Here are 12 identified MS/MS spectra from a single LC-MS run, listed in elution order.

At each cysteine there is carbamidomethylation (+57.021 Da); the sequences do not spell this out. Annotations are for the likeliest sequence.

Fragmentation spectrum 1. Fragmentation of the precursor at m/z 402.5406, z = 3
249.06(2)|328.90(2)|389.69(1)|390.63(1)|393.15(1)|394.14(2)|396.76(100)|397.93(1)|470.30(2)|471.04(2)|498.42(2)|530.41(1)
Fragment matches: 396.76 -> parent-H2O 3+; 470.30 -> y(8) 2+
Putative peptide: EHVIAGWEHK [very likely]
Modifications: none
Formula: C55H80N16O15
Mass error: +0.9 ppm
Cleavages seen: 1 of 9
Stretches of unproven order: E1-H2, V3-K10

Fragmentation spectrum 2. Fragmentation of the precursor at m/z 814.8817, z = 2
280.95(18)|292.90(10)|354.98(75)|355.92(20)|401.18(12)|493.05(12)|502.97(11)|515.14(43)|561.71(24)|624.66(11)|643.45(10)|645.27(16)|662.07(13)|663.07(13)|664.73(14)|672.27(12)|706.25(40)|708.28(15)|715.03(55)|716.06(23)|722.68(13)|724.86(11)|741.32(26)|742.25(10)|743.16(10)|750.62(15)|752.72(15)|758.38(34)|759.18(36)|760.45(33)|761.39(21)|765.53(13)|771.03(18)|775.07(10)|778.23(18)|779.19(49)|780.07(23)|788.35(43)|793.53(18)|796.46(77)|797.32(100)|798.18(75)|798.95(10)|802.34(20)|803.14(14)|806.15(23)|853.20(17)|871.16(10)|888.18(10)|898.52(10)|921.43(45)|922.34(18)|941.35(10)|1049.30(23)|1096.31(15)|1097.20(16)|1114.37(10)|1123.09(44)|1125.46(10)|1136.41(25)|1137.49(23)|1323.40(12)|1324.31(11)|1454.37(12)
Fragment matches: 401.18 -> y(3); 493.05 -> b(4); 515.14 -> y(4); 708.28 -> b(6); 715.03 -> y(11) 2+; 741.32 -> y(6)-NH3 or y(12)-H2O 2+; 758.38 -> y(6); 853.20 -> b(7)-H2O; 871.16 -> b(7); 921.43 -> y(7); 922.34 -> y(7) isotope; 1049.30 -> y(8); 1096.31 -> b(9)-H2O; 1097.20 -> b(9)-NH3; 1114.37 -> b(9); 1136.41 -> y(9); 1323.40 -> b(11)-H2O; 1324.31 -> b(11)-H2O isotope; 1454.37 -> b(12)
Putative peptide: EAYESQYNENLIR [near certain]
Modifications: none
Formula: C70H105N19O26
Mass error: +0.6 ppm
Cleavages seen: 8 of 12
Stretches of unproven order: E1-A2, Y3-E4, N8-E9

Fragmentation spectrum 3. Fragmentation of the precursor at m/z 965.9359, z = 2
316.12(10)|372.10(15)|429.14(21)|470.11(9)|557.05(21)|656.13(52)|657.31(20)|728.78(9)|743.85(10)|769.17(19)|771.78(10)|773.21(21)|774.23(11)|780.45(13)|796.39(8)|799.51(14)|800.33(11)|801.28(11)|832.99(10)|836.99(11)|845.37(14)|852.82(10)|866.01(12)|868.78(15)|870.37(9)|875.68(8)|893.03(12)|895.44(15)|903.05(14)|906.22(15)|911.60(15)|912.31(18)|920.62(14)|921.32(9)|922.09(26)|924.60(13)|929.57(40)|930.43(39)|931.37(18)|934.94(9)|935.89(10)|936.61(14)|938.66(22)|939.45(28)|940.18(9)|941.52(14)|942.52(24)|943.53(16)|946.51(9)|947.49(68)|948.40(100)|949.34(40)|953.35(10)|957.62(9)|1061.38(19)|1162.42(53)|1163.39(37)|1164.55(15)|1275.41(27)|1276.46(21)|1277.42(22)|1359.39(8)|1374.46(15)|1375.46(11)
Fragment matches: 372.10 -> b(3); 429.14 -> b(4); 470.11 -> y(3); 557.05 -> b(5); 656.13 -> b(6); 657.31 -> b(6) isotope; 769.17 -> b(7); 773.21 -> y(6); 774.23 -> y(6) isotope; 780.45 -> y(13) 2+; 870.37 -> b(8); 1061.38 -> y(8); 1162.42 -> y(9); 1163.39 -> y(9) isotope; 1275.41 -> y(10); 1276.46 -> y(10) isotope; 1374.46 -> y(11); 1375.46 -> y(11) isotope
Putative peptide: [Acetyl]-AEEGQVITCQSTDHWK [near certain]
Modifications: acetylation on the N-terminus
Formula: C81H123N23O30S
Mass error: +2.4 ppm
Cleavages seen: 8 of 15
Stretches of unproven order: A1-E3, C9-Q10, S11-D13, H14-K16

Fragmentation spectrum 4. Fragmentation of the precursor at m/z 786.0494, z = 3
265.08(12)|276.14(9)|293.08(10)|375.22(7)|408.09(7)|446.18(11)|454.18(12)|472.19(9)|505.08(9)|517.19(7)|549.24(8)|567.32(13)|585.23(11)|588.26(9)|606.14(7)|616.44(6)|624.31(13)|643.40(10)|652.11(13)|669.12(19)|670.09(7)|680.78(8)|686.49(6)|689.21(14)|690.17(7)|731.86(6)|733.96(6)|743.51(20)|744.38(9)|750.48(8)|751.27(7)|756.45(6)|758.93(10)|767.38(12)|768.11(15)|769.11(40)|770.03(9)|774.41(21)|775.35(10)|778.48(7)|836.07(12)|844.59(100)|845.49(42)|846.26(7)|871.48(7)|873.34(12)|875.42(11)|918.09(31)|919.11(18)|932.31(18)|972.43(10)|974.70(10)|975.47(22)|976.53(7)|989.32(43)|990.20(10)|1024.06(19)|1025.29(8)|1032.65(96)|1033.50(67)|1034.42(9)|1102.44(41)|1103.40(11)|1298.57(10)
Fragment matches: 265.08 -> a(2); 293.08 -> b(2); 408.09 -> b(3); 505.08 -> b(4)-NH3; 588.26 -> y(5); 652.11 -> b(5)-NH3; 669.12 -> b(5); 670.09 -> b(5) isotope; 686.49 -> y(13) 2+; 689.21 -> y(6); 690.17 -> y(6) isotope; 731.86 -> y(20) 3+; 743.51 -> y(14) 2+; 769.11 -> b(14)-H2O 2+; 844.59 -> y(16) 2+; 873.34 -> y(8); 918.09 -> y(17) 2+; 972.43 -> y(9); 974.70 -> y(18) 2+ or b(18)-H2O 2+; 1032.65 -> y(19) 2+
Putative peptide: YEDNFDSNSNVVVAITPTDKK [near certain]
Modifications: none
Formula: C102H158N26O38
Mass error: +1.4 ppm
Cleavages seen: 11 of 20
Stretches of unproven order: D6-S7, S9-V12, A14-I15, P17-K21

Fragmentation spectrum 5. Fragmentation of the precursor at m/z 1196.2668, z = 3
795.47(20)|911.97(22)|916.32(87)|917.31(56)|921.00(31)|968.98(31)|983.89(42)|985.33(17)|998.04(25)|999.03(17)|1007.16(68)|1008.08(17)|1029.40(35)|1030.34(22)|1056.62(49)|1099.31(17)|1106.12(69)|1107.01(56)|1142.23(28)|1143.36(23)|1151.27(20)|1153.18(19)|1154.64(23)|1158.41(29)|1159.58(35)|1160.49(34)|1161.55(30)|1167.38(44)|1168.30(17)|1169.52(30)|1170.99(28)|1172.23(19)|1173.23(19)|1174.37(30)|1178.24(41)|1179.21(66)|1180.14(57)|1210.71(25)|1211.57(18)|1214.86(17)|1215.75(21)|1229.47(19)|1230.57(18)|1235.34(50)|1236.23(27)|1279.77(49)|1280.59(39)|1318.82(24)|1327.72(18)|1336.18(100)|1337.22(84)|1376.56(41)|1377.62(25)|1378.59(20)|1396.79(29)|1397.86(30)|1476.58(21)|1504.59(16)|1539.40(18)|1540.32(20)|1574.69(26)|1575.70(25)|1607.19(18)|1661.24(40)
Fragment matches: 911.97 -> b(18)-H2O 2+; 916.32 -> y(10); 917.31 -> y(10) isotope; 921.00 -> b(18) 2+; 998.04 -> b(20)-H2O 2+; 1007.16 -> b(20) 2+; 1029.40 -> y(11); 1030.34 -> y(11) isotope; 1056.62 -> b(21) 2+; 1106.12 -> b(22) 2+; 1142.23 -> y(23) 2+; 1158.41 -> y(12); 1167.38 -> b(12); 1168.30 -> b(12) isotope; 1210.71 -> y(24) 2+; 1214.86 -> b(24) 2+; 1229.47 -> y(13); 1230.57 -> y(13) isotope; 1279.77 -> b(25) 2+; 1318.82 -> y(26) 2+; 1336.18 -> b(26) 2+; 1376.56 -> y(14); 1377.62 -> y(14) isotope; 1396.79 -> y(28) 2+; 1539.40 -> y(31) 2+; 1574.69 -> y(16); 1575.70 -> y(16) isotope; 1661.24 -> y(34) 2+
Putative peptide: HEGSVATIGVTDHAQSHLGDVVFAELPEGGTVTAGK [very likely]
Modifications: none
Formula: C155H244N44O54
Mass error: +2.4 ppm
Cleavages seen: 14 of 35
Stretches of unproven order: H1-E2, G3-V5, A6-I8, G9-V10, T11-D12, A14-L18, G19-D20, P27-K36

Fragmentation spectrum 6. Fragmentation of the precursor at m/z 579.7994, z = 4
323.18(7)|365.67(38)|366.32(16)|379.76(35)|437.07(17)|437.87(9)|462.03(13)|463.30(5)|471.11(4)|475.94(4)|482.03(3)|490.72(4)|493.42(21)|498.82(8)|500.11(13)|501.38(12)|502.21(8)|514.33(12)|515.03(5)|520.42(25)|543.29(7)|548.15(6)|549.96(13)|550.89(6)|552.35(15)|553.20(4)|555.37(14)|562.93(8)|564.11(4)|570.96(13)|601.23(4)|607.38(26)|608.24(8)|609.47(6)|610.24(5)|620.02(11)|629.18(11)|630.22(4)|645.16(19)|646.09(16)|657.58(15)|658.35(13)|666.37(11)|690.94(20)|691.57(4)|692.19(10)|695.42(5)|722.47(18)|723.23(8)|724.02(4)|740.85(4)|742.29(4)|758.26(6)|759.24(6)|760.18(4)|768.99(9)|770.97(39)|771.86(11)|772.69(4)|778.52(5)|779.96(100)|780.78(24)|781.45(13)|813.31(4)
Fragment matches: 379.76 -> b(6) 2+; 548.15 -> b(4); 549.96 -> y(9) 2+; 552.35 -> b(9) 2+; 607.38 -> y(10) 2+; 645.16 -> b(5); 666.37 -> b(11) 2+; 722.47 -> y(12) 2+; 758.26 -> b(6); 770.97 -> y(13)-H2O 2+; 779.96 -> y(13) 2+
Putative peptide: FREDPIDETDILEETLKPR [near certain]
Modifications: none
Formula: C101H162N26O36
Mass error: +1.7 ppm
Cleavages seen: 7 of 18
Stretches of unproven order: F1-D4, E8-T9, L12-R19

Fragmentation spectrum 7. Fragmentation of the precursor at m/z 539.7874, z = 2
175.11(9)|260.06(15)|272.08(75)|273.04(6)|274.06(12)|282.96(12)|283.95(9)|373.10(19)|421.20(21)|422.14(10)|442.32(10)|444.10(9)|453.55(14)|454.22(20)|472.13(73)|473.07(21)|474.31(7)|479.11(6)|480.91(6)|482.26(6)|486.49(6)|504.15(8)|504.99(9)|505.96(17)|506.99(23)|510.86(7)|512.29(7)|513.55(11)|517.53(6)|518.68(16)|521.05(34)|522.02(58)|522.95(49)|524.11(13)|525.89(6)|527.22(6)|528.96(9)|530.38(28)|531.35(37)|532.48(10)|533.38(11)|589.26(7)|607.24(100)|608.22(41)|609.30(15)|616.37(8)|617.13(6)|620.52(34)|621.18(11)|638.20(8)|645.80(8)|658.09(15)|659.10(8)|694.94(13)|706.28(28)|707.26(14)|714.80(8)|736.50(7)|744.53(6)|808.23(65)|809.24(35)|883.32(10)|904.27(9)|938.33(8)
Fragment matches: 175.11 -> y(1); 260.06 -> b(3); 274.06 -> y(2); 373.10 -> b(4); 421.20 -> y(3); 454.22 -> b(5)-H2O; 472.13 -> b(5); 473.07 -> b(5) isotope; 589.26 -> y(4)-H2O; 607.24 -> y(4); 608.22 -> y(4) isotope; 658.09 -> b(6); 659.10 -> b(6) isotope; 706.28 -> y(5); 707.26 -> y(5) isotope; 904.27 -> b(8)
Putative peptide: SGDLVWFVR [near certain]
Modifications: none
Formula: C51H75N13O13
Mass error: -0.4 ppm
Cleavages seen: 6 of 8
Stretches of unproven order: S1-D3

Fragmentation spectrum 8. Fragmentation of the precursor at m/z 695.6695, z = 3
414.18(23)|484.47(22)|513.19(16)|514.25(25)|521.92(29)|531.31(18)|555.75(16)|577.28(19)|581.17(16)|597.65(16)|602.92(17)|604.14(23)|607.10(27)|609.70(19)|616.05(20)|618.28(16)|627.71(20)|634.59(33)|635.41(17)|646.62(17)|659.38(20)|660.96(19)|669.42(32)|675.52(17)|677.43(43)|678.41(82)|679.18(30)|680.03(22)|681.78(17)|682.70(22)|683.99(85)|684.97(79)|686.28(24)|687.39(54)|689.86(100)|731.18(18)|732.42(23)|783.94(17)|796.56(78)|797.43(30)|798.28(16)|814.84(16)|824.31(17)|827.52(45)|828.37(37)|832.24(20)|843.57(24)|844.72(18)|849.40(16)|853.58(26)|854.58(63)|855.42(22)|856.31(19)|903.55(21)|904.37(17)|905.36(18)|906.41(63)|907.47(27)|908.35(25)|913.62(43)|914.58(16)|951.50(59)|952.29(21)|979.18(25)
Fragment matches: 414.18 -> b(4)-H2O; 521.92 -> y(9) 2+; 607.10 -> y(11) 2+; 675.52 -> y(12) 2+; 689.86 -> parent-H2O 3+; 783.94 -> y(14) 2+; 827.52 -> y(15) 2+; 913.62 -> y(17) 2+; 979.18 -> y(18) 2+
Putative peptide: QMGDSGCHIGPLTWDALVK [near certain]
Modifications: only the fixed ones
Formula: C90H141N25O28S2
Mass error: +2.3 ppm
Cleavages seen: 7 of 18
Stretches of unproven order: G3-D4, G6-C7, I9-G10, P11-K19

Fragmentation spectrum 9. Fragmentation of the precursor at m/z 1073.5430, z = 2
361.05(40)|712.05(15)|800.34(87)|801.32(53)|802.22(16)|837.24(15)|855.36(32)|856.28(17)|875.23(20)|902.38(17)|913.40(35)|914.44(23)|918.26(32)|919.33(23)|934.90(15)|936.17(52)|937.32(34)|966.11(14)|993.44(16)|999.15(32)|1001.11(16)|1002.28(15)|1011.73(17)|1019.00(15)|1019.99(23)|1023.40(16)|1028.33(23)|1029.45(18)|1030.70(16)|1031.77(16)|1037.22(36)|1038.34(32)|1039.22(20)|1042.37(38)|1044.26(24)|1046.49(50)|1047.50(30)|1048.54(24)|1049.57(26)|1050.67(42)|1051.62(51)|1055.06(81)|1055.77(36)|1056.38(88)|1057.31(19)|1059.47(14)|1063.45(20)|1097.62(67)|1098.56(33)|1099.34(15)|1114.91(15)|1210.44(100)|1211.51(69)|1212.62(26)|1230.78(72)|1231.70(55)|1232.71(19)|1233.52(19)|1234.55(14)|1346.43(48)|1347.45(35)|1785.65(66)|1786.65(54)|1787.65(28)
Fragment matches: 361.05 -> y(3); 800.34 -> y(7); 801.32 -> y(7) isotope; 837.24 -> b(7); 913.40 -> y(8); 914.44 -> y(8) isotope; 918.26 -> b(8)-H2O; 936.17 -> b(8); 937.32 -> b(8) isotope; 1042.37 -> y(9); 1210.44 -> y(11); 1211.51 -> y(11) isotope; 1346.43 -> b(12); 1347.45 -> b(12) isotope; 1785.65 -> b(16); 1786.65 -> b(16) isotope
Putative peptide: YLQETSDVPAELPTKLPNM [very likely]
Modifications: none
Formula: C95H152N22O32S
Mass error: +2.4 ppm
Cleavages seen: 6 of 18
Stretches of unproven order: Y1-D7, P9-A10, P13-L16, P17-M19

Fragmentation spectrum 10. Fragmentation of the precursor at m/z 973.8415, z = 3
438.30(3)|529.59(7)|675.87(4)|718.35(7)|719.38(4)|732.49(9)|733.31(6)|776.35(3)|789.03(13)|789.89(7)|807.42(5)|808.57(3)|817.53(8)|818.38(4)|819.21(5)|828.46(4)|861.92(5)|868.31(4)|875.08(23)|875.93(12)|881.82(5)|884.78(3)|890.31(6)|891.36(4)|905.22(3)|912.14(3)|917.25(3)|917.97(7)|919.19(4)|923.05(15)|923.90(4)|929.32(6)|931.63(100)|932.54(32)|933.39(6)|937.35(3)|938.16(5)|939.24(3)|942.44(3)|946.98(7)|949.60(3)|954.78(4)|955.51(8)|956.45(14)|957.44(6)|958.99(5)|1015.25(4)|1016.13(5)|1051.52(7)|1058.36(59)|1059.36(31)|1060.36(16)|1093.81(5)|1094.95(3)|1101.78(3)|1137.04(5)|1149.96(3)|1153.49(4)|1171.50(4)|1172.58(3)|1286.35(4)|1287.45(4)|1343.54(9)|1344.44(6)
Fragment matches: 718.35 -> y(6); 719.38 -> y(6) isotope; 732.49 -> b(13) 2+; 789.03 -> b(14) 2+; 807.42 -> b(7); 817.53 -> b(15) 2+; 819.21 -> y(7); 875.08 -> b(16) 2+; 890.31 -> y(8); 891.36 -> y(8) isotope; 931.63 -> b(17) 2+; 956.45 -> y(18)-NH3 2+ or y(18)-H2O 2+; 1058.36 -> y(10); 1059.36 -> y(10) isotope; 1137.04 -> b(22) 2+; 1153.49 -> y(11)-H2O; 1171.50 -> y(11); 1172.58 -> y(11) isotope; 1343.54 -> y(13); 1344.44 -> y(13) isotope
Putative peptide: NRIPIVNPSTEEIIGDIPAATAEDVER [very likely]
Modifications: none
Formula: C125H207N35O45
Mass error: +1.4 ppm
Cleavages seen: 10 of 26
Stretches of unproven order: N1-N7, P8-I13, P18-A19, E23-R27

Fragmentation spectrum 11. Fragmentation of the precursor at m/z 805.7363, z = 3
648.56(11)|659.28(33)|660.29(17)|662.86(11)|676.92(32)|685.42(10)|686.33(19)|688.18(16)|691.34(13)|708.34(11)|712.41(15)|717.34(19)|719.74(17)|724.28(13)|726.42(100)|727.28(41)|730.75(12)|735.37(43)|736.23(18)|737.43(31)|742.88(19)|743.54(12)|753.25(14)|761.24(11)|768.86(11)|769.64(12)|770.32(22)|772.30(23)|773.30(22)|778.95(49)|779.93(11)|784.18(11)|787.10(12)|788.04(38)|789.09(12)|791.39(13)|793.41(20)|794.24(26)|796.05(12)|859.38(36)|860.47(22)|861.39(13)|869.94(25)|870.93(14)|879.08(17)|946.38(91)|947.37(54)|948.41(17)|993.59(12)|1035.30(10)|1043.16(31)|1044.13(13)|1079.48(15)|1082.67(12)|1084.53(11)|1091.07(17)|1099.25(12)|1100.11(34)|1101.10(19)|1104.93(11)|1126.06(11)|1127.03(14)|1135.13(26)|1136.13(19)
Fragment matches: 659.28 -> y(6); 660.29 -> y(6) isotope; 735.37 -> b(13) 2+; 772.30 -> y(7); 778.95 -> b(14) 2+; 859.38 -> y(8); 860.47 -> y(8) isotope; 879.08 -> b(16) 2+; 946.38 -> y(9); 947.37 -> y(9) isotope; 993.59 -> b(18) 2+; 1043.16 -> b(19) 2+; 1135.13 -> b(21) 2+
Putative peptide: STPEAEKYYAETVSSLNDVLAK [very likely]
Modifications: none
Formula: C106H167N25O39
Mass error: +0.7 ppm
Cleavages seen: 7 of 21
Stretches of unproven order: S1-V13, N17-D18, L20-A21

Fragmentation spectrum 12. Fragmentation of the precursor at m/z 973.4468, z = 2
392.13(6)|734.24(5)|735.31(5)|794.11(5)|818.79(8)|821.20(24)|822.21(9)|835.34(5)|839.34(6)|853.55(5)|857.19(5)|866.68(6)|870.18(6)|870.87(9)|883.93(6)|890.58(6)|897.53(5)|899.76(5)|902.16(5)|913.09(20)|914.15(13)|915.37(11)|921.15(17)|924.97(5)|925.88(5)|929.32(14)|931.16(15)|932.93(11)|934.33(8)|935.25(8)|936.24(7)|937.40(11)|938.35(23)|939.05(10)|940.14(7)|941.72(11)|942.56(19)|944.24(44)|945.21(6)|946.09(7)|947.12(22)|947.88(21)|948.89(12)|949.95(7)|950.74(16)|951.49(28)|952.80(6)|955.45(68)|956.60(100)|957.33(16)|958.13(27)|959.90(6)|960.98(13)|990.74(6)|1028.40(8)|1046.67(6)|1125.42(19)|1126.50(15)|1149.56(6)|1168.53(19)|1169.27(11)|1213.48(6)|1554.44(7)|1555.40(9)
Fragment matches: 392.13 -> y(3); 734.24 -> b(6); 821.20 -> b(7); 822.21 -> b(7) isotope; 931.16 -> y(8); 1028.40 -> y(9); 1125.42 -> y(10); 1126.50 -> y(10) isotope; 1554.44 -> b(14)
Putative peptide: DGDWFLSPPDDIPVPEF [very likely]
Modifications: none
Formula: C92H124N18O29
Mass error: +0.5 ppm
Cleavages seen: 5 of 16
Stretches of unproven order: D1-L6, D10-V14, P15-F17

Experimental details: Enzyme used for proteolysis: trypsin. For these spectra the fragmentation method was CID. Expect fragment mass errors of up to 0.5 m/z.